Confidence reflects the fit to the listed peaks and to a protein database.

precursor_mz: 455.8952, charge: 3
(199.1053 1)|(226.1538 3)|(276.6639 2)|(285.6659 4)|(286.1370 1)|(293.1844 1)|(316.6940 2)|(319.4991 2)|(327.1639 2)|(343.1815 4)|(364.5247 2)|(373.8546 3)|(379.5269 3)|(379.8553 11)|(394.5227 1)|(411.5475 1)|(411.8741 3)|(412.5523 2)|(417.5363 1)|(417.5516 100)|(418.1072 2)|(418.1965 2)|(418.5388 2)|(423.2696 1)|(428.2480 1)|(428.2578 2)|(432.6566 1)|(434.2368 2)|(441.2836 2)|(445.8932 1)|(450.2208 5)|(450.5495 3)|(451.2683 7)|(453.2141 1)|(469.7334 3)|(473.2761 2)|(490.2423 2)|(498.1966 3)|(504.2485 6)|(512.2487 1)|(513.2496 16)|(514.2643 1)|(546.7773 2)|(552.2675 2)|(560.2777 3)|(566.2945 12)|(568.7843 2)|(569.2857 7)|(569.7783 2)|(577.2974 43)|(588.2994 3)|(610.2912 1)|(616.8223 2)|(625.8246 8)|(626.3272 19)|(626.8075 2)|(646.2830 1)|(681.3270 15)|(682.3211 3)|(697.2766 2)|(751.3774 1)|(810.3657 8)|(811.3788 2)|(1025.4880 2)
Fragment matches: b6++ 343.18 | y10+++ 417.55 | y3-NH3+ 434.24 | int(PKSK) 441.28 | precursor-NH3+++ 450.22 | y3+ 451.27 | y7++ 469.73 | int(KSKE) 473.28 | y8-H2O++ 504.25 | y8++ 513.25 | y4+ 566.29 | y9-NH3++ 568.78 | y9++ 577.30 | y10-H2O++ 616.82 | y10++ 625.82 | y5+ 681.33 | y6+ 810.37 | y8+ 1025.49
Matches:
1. DPKSKEDDRYL - 99%
Calculated monoisotopic mass: 1364.6572 Da; Backbone bonds with an ion: 8 of 10; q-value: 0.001; Protein: Osteopontin (Spp1, P10923); Position in protein: 268-278; Protein's organism: Mus musculus; Order not shown by the fragments: R9-L11

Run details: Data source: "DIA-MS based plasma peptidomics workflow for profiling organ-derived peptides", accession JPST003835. Organism: Mus musculus. Conditions of this sample: material: plasma; extract: endogenous peptide extract. Protease: none. Data acquired on timsTOF HT.